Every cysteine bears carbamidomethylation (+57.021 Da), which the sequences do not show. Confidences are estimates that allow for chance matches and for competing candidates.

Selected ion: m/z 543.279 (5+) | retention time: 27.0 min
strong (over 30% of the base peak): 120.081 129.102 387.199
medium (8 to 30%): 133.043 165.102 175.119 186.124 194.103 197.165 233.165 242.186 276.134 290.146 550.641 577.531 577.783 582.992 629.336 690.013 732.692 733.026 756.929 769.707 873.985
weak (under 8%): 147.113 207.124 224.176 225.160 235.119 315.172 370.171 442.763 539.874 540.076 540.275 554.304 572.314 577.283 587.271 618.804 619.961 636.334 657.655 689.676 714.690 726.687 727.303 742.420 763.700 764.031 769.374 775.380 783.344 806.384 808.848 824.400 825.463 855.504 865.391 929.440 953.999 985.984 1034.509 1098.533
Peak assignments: y1 at 175.119, y2 at 290.146, y3 at 387.199, y3^2+ at 194.103, y5 at 572.314, y6 at 629.336, y6^2+ at 315.172, y7 at 742.420, y8 at 855.504, y14^2+ at 756.929, y15^2+ at 825.463, y15^3+ at 550.641, y16^2+ at 873.985, y16^3+ at 582.992, y17^2+ at 953.999, y17^3+ at 636.334, y18^3+ at 689.676, y19^2+ at 1098.533, y19^3+ at 732.692, y20^3+ at 775.380, y21^3+ at 824.400, b2 at 242.186, b6 at 806.384, b15^2+ at 929.440, b15^3+ at 619.961, b16^2+ at 985.984, b16^3+ at 657.655, y3-NH3 at 370.171, y5-H2O at 554.304, b2-H2O at 224.176, b2-NH3 at 225.160, b3-H2O^2+ at 186.124, parent-NH3^5+ at 539.874, internal PH-CO at 207.124, internal PH at 235.119, internal FQ at 276.134, imm(F) at 120.081, imm(C(cam)) at 133.043, parent-NH3^5+ M+1 at 540.076, parent-NH3^5+ M+2 at 540.275, y18^3+ M+1 at 690.013, y19^3+ M+1 at 733.026
Plausible peptides:
  KLFQECCPHSTDRVVLIGGKPDR [very high]
Calculated mass: 2711.3636 Da | Backbone bonds with an ion: 15 of 22 | Taxon: Homo sapiens | Precursor neutral mass: 2711.359 Da | Residues whose order the peaks leave open: K1-L2, S10-V15, G19-K20

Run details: This one is from Homo sapiens. Conditions of this sample: clinical group: histologically normal; time: adult; material: natural killer cells; extract: basic reversed-phase peptide fractionation; method: basic reversed-phase fractionation, LTQ Orbitrap Elite; fraction: 03. Fragmentation used: HCD.